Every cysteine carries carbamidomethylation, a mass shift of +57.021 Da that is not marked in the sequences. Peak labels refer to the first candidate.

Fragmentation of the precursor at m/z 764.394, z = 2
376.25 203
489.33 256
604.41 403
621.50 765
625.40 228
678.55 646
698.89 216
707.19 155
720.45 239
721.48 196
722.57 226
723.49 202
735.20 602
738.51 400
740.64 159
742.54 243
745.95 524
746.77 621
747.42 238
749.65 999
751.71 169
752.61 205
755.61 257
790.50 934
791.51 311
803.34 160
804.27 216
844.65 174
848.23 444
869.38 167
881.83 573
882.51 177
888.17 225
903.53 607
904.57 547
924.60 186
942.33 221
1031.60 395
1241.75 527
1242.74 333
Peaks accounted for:
| m/z | ion |
|---|---|
| 376.25 | y4 |
| 489.33 | y5 |
| 604.41 | y6 |
| 790.50 | y7 |
| 903.53 | y8 |
| 1031.60 | y9 |
| 1241.75 | y11 |
| 621.50 | y11 2+ |
| 678.55 | y12 2+ |
| 625.40 | b6 |
| 738.51 | b7 |
| 924.60 | b8 |
| 720.45 | b7-H2O |
| 755.61 | prec-H2O 2+ |
| 791.51 | y7 isotope |
| 1242.74 | y11 isotope |
Rank 1: ATNPLQLWDLGSGR
Confidence: very strong, 99%
Modifications: none
Calculated mass: 1526.7841 Da
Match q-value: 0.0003
Source protein: Uncharacterized protein (CHLRE_06g305000v5, A0A2K3DR79)
Position in protein: 370-383
Order not shown by the fragments: A1-T2, P4-L5, G11-R14

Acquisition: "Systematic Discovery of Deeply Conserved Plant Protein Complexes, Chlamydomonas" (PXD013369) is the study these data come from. This sample is of Chlamydomonas reinhardtii origin. Recorded for this sample: run type: fraction series; strain: UTEX 2337 (cell wall-less); material: whole cells; extract: nuclear extract (CelLytic PN kit); method: size exclusion fractionation (BioSep-SEC-s4000), Orbitrap Fusion; fraction: 34. The digesting enzyme was trypsin. MS2 resolution: low (0.5 m/z tolerance).